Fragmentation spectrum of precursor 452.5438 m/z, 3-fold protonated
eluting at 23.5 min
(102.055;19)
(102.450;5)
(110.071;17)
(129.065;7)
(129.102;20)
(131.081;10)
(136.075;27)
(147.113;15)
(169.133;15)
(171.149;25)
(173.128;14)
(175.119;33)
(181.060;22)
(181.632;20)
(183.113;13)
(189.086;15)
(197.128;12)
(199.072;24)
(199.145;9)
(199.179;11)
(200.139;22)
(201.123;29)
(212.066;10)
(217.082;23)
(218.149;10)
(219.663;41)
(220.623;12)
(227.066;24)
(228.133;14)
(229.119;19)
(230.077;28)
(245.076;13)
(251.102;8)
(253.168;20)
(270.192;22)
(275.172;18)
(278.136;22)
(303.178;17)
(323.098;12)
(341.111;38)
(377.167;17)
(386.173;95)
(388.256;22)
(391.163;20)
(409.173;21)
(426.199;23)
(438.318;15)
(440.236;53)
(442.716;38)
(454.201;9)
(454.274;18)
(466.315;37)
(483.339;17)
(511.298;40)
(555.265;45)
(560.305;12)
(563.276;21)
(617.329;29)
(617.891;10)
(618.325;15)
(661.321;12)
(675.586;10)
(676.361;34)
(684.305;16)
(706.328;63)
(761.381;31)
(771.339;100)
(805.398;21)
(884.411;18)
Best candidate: EDNIISEDHQR [confident]
Modifications: none
Theoretical neutral mass: 1354.6113 Da
Error: -1.3 ppm
Share of listed intensity explained: 38%
Interpreted peaks: {"771.34": "y6", "386.17": "y6++", "440.24": "y3", "555.27": "y4", "442.72": "y7++", "341.11": "b3-H2O", "175.12": "y1", "227.07": "b2-H2O", "217.08": "a2", "278.14": "y4++", "102.06": "a1", "884.41": "y7", "303.18": "y2", "377.17": "y6-H2O++", "110.07": "imm H", "684.31": "y5", "245.08": "b2", "220.62": "y3++"}

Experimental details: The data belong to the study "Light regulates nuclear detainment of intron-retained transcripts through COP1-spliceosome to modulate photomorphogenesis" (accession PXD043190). Organism of origin: Arabidopsis thaliana. Sample details: genotype: DCS1 overexpression (YFP tag); treatment: immunoprecipitation bait DCS1 (YFP tag). Proteins were cut into peptides with trypsin. Instrument: Orbitrap Fusion; fragmentation: HCD.